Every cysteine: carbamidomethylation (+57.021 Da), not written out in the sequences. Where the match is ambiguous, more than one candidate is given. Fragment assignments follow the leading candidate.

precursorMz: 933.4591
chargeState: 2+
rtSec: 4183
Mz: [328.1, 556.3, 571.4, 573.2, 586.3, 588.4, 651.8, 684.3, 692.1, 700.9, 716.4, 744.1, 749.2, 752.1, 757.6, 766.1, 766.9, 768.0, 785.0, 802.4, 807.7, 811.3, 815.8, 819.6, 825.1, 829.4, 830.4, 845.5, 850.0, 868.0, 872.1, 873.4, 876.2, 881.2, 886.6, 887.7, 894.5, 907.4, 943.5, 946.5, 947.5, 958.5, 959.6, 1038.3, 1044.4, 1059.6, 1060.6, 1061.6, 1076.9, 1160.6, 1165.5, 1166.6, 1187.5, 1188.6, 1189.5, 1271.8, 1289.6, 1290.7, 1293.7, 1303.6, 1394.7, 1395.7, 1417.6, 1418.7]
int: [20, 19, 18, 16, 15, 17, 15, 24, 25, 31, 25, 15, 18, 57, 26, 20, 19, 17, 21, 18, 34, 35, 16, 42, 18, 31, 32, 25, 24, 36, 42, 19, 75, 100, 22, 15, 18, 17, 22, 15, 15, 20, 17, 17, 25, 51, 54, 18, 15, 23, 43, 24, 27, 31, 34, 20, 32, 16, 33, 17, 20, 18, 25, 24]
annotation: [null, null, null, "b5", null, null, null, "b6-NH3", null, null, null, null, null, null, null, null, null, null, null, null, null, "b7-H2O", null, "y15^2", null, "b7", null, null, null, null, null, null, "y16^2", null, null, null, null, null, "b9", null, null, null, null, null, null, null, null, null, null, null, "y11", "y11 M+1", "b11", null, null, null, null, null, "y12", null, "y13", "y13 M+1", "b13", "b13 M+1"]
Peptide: DINETKKGGPFTEITES
Probability: 99%
Also possible: none found
Modifications: none
Chemical formula: C80H128N20O31
Monoisotopic mass: 1864.9054 Da
Matched intensity: 27%
Bonds covered: 9 of 16
Protein's organism: Schizosaccharomyces pombe
Measured neutral mass: 1864.904 Da
Order not fixed by the main ion series: N3-E4, P10-F11, T12-E13, I14-S17

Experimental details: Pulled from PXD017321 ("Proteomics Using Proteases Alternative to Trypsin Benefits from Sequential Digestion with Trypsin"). The sample under study is from Schizosaccharomyces pombe OY26. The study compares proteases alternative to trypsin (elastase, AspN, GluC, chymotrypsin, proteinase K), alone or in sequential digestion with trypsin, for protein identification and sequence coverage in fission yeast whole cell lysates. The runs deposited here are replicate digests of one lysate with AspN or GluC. The sample: strain: oy26; material: whole cell lysate; extract: in-gel digest with AspN. The digest was prepared with Asp-N. Spectra from LTQ Orbitrap Elite, fragmentation method CID. Fragment tolerance: 0.5 m/z.